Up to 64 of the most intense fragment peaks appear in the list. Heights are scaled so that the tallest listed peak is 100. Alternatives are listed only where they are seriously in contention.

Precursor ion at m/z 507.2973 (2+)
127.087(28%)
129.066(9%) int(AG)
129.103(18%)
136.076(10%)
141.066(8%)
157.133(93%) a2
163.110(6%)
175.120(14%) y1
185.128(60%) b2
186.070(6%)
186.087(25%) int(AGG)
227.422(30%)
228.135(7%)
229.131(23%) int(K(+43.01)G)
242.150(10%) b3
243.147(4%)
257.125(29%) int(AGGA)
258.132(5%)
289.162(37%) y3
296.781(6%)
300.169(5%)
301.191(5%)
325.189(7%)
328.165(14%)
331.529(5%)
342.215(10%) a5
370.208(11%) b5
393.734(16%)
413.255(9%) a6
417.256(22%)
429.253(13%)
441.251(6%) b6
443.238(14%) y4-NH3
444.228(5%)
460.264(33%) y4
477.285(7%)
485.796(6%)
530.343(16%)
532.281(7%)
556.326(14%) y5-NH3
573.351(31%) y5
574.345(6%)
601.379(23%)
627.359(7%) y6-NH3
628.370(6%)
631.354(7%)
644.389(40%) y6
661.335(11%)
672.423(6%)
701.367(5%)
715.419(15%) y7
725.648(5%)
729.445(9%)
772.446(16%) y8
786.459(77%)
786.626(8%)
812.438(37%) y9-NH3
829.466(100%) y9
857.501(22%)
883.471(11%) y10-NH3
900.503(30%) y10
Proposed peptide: LAGGAAIK(+43.01)GGR
Match probability: 90%
PTMs: carbamylation on K8 | Molecular formula: C42H76N16O13 | Share of listed intensity explained: 61% | Bonds covered: 9 of 10 | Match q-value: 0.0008 | Protein match: Heterogeneous nuclear ribonucleoprotein D-like (HNRNPDL, O14979) | Protein positions: 69-79 | Species: Homo sapiens | Residues the ladder does not order: none

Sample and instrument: The sample was prepared from Homo sapiens. The study identifies proteins associated with polyG intranuclear inclusions, relevant to neuronal intranuclear inclusion disease. HEK293T cells expressing nuclear-localized polyG–EGFP were lysed and the inclusions were purified by differential centrifugation and high-salt and sarcosyl washes, then analysed by proteomics. Recorded for this sample: strain: HEK293T; material: cells; genotype: nuclear polyG-EGFP overexpression; treatment: transfection with polyG-EGFP plasmid; time: 48 hours post transfection; extract: purified sarcosyl-insoluble inclusion fraction. The protease here was trypsin. Spectra from timsTOF Pro, fragmentation method HCD.